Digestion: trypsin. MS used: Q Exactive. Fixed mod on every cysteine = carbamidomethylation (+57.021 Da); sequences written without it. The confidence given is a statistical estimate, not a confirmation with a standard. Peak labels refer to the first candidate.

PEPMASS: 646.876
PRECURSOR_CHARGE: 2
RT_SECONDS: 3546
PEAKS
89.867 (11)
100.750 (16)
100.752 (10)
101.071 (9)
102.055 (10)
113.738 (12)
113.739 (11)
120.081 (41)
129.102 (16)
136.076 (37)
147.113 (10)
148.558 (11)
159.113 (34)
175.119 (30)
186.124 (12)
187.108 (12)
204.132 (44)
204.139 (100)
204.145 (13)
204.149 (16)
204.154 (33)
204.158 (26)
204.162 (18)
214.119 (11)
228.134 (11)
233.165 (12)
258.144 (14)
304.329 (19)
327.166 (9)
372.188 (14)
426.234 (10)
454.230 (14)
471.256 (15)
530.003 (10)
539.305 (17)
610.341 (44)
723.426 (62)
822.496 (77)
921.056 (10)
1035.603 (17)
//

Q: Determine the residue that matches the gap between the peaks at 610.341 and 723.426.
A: gap=113.085; residue=leucine or isoleucine (L/I); residue mass=113.084

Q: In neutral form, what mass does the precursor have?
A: 1291.737 Da, i.e. (m/z − 1.00728) × 2.

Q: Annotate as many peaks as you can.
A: y1 +R 175.119; y4 +HNL 539.305; y5 +A 610.341; y6 +L 723.426; y7 +V 822.496; y9 +NV 1035.603; b3 +SGI 258.144; b4 +N 372.188; b5 +V 471.256; b5-NH3 454.230

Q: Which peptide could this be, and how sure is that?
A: SGINVVLAHNLR - 0.99

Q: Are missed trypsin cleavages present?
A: Missed sites: 0.

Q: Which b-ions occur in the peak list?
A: b3, b4 and b5.

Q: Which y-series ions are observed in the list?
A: y1, y4, y5, y6, y7 and y9.

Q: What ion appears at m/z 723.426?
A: The signal at m/z 723.426 corresponds to y6, namely the last 6 residues (LAHNLR), charge 1+.